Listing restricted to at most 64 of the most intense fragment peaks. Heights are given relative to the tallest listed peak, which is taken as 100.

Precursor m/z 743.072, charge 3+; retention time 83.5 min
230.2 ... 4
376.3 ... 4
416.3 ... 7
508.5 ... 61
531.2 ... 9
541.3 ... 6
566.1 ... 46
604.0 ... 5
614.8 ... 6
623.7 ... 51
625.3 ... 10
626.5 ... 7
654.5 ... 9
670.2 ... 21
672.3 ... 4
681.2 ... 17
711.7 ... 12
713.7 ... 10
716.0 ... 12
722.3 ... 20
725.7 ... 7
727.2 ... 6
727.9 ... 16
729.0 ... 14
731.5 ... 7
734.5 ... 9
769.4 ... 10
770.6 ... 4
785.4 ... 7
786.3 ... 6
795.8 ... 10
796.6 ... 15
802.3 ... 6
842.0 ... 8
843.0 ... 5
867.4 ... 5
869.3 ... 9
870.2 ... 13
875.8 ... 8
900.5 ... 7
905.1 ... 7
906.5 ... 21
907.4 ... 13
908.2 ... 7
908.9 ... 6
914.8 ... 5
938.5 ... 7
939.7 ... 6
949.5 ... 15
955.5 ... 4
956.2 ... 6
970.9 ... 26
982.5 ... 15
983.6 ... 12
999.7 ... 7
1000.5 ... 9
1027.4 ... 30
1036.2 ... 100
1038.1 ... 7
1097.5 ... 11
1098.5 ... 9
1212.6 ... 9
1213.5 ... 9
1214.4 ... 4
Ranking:
1. (tmt)-TFFLEDDDK(tmt)LEQIR (prob. 99%)
Modifications: a TMT 6/10/11-plex tag on the N-terminus and a TMT 6/10/11-plex tag on K9; Molecular formula: C95[13C]8H161N21[15N]2O31
Annotation: 508.5: y6²⁺; 623.7: y8²⁺; 566.1: y7²⁺; 1027.4: b13²⁺; 970.9: b12²⁺; 906.5: b11²⁺; 681.2: y9²⁺; 949.5: y13²⁺; 982.5: b6; 983.6: b6 isotope; 1097.5: b7; 625.3: b3; 1098.5: b7 isotope; 1212.6: b8; 842.0: b10²⁺; 875.8: y12²⁺; 785.4: b9²⁺; 416.3: y3; 802.3: y11²⁺; 867.4: b5

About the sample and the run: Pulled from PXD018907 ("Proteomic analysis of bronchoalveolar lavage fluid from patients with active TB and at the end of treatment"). The specimen is from Homo sapiens. Recorded for this sample: material: bronchoalveolar lavage fluid supernatant; mixed groups: active TB pretreatment and end of treatment in one TMT set; extract: albumin and IgG depleted, C18 StageTip fractionated peptides; fraction: fraction 5. The protease used was trypsin. Measured on Orbitrap Fusion Lumos (CID). The fragment scans are low resolution (about ±0.5 m/z).